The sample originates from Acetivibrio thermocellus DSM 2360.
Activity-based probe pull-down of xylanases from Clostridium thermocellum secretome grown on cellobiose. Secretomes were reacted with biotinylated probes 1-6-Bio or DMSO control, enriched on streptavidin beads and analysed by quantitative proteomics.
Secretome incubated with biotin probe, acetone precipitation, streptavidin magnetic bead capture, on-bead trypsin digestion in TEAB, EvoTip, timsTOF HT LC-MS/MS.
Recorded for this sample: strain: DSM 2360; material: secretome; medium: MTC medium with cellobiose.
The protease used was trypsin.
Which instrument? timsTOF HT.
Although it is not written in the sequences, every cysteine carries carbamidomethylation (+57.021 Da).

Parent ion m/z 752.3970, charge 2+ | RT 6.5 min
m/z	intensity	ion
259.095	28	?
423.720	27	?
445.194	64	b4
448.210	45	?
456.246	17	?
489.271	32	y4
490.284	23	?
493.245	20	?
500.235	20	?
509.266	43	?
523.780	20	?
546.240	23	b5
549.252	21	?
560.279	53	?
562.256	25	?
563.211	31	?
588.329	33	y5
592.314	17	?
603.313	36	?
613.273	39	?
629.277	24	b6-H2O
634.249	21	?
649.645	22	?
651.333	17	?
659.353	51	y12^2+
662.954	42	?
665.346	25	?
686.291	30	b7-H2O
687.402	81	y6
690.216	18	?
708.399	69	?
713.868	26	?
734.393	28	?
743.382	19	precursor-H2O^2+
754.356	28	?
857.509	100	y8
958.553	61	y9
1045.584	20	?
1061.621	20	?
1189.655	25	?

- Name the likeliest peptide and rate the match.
  SVEETTGIVVNEVK, 99%

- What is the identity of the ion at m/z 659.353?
  The m/z 659.353 peak is y12^2+, meaning the last 12 residues (EETTGIVVNEVK), charge 2+.

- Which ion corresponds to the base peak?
  The signal at m/z 857.509 is annotated y8: the last 8 residues (GIVVNEVK), charge 1+.